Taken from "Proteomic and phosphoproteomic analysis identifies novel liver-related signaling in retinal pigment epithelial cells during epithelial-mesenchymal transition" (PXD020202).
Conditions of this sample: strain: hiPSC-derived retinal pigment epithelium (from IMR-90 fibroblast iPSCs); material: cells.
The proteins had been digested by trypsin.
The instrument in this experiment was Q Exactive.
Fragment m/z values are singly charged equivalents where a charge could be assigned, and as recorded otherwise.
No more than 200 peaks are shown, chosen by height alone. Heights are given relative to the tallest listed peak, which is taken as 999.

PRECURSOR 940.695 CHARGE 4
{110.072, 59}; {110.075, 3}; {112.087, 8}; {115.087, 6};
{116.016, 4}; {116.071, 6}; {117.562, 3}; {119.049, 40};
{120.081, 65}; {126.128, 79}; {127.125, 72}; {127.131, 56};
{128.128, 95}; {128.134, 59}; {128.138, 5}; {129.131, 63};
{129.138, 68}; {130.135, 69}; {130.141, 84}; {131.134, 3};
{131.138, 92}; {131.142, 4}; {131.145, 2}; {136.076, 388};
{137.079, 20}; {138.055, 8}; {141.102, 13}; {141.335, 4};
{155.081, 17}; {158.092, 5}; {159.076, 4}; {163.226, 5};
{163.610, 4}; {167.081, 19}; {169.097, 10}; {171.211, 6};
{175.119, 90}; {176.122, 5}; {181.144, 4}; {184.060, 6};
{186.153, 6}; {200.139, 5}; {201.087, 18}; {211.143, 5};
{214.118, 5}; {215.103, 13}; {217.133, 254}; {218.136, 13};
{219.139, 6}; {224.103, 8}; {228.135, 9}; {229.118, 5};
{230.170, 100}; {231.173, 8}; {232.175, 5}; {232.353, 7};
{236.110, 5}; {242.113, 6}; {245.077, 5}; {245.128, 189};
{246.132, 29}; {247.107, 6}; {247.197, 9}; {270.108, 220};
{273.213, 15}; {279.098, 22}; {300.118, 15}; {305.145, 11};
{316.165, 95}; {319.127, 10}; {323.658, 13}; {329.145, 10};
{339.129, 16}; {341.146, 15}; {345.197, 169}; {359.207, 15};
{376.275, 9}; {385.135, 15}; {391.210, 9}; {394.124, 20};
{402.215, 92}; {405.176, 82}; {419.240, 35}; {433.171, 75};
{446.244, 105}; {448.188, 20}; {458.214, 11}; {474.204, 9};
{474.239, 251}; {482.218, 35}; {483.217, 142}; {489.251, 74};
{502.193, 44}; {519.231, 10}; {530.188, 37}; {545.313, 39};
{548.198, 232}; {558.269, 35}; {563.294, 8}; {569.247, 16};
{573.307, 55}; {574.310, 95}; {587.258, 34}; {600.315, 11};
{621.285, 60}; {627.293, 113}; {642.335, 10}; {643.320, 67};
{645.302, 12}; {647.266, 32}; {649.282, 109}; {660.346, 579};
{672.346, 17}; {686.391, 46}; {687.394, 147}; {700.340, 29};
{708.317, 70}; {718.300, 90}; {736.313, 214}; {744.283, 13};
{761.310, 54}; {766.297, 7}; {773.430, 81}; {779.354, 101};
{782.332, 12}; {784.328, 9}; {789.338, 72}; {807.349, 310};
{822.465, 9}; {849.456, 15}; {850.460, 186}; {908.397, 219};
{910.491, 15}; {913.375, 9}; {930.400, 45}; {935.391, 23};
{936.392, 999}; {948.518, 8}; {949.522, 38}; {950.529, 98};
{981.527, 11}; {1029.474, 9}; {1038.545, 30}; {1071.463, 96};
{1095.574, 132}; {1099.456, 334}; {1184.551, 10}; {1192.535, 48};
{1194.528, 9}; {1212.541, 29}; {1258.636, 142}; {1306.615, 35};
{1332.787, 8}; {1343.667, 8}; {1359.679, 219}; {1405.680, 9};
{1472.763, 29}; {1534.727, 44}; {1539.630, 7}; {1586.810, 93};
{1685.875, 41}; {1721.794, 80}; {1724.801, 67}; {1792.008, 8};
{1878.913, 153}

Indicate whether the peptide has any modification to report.
Yes, it bears a TMT 6/10/11-plex tag on the N-terminus and carbamidomethylation on C4.

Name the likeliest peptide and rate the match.
[TMT6plex]-DGSC[Carbamidomethyl]SAEYIPFAPGDYDVNITYGGAHIPGSPFR
Estimated confidence: 99%

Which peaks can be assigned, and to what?
110.072: imm H, 112.087: imm R-NH3, 120.081: imm F, 126.128: tag reporter, 127.125: tag reporter, 127.131: tag reporter, 128.128: tag reporter, 128.134: tag reporter, 128.138: tag reporter, 129.131: tag reporter, 129.138: tag reporter, 130.135: tag reporter, 130.141: tag reporter, 131.134: tag reporter, 131.138: tag reporter, 131.142: tag reporter, 131.145: tag reporter, 136.076: imm Y, 137.079: imm Y M+1, 141.102: int(AP-CO), 155.081: int(PG), 158.092: y1-NH3+, 159.076: int(SA), 169.097: int(AP), 175.119: y1+, 176.122: y1+ M+1, 200.139: int(NI-CO), 201.087: int(AE), 211.143: int(IP), 214.118: int(VN), 215.103: int(DV), 224.103: int(PGS-H2O), 228.135: int(NI), 230.170: whole tag, 231.173: whole tag M+1, 242.113: int(PGS), 245.128: y4-NH3++, 270.108: int(PGD), 279.098: int(DY), 316.165: int(PFA), 329.145: int(DVN), 341.146: int(APGD), 345.197: b1+, 394.124: int(DYD), 402.215: b2+, 419.240: y3+, 433.171: int(PGDY), 489.251: b3+, 548.198: int(PGDYD), 563.294: y5+, 621.285: a4+, 642.335: y6-H2O+, 643.320: y6-NH3+, 647.266: int(PGDYDV), 649.282: b4+, 660.346: y6+, 708.317: a5+, 718.300: b5-H2O+, 736.313: b5+, 773.430: y7+, 779.354: a6+, 789.338: b6-H2O+, 807.349: b6+, 908.397: a7+, 910.491: y8+, 936.392: b7+, 981.527: y9+, 1038.545: y10+, 1071.463: a8+, 1095.574: y11+, 1099.456: b8+, 1184.551: a9+, 1194.528: b9-H2O+, 1212.541: b9+, 1258.636: y12+, 1359.679: y13+, 1472.763: y14+, 1586.810: y15+, 1685.875: y16+